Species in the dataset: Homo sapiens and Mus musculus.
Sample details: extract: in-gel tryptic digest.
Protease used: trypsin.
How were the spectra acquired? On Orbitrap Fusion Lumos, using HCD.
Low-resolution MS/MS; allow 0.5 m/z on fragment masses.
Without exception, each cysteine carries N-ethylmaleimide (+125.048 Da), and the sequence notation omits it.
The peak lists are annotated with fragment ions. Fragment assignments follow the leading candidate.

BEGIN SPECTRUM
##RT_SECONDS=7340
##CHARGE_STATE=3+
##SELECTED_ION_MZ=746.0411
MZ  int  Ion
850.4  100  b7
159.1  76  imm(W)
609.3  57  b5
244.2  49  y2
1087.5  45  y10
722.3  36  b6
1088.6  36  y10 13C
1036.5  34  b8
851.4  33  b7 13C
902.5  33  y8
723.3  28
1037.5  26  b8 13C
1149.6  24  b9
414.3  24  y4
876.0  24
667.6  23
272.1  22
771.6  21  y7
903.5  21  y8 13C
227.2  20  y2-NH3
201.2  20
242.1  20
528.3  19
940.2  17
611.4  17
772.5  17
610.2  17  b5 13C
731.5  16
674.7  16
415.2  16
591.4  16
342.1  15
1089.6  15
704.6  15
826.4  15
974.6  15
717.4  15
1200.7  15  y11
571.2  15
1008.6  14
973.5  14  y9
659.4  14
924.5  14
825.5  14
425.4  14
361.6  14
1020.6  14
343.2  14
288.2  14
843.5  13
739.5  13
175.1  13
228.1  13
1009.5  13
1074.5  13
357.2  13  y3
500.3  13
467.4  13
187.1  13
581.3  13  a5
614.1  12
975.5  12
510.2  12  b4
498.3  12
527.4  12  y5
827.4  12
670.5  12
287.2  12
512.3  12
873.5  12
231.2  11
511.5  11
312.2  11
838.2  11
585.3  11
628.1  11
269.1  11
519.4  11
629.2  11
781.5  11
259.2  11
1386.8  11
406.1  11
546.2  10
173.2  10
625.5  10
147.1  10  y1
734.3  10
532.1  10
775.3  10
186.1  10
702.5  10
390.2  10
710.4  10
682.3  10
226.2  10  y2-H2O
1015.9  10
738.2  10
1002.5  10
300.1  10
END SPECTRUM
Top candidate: [Acetyl]-HTDNVIQWLNAMDEIGLPK, moderate, 80%; or another sequence or form, very low, 20%
Neutral mass: 2235.101 Da